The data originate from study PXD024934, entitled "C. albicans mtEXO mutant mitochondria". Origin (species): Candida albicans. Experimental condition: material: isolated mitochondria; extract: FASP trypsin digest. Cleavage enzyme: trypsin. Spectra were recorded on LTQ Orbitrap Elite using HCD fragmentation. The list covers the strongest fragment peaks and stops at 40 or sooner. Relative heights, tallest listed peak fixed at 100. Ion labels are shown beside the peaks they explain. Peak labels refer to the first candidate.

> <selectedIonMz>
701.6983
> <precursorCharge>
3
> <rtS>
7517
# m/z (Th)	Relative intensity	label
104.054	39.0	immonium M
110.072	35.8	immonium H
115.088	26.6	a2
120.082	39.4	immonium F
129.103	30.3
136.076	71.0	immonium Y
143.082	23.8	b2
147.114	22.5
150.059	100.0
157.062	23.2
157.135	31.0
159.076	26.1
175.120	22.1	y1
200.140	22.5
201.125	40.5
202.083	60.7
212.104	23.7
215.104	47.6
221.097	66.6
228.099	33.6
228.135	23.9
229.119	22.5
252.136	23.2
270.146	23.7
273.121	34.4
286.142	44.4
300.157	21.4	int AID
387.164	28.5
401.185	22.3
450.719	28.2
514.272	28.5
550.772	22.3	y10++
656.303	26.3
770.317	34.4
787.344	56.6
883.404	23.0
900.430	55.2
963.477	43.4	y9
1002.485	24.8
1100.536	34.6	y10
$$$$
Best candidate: AAIDAYALTLHGEMAPFGVR
Match confidence: 60%
Close rivals: other 40%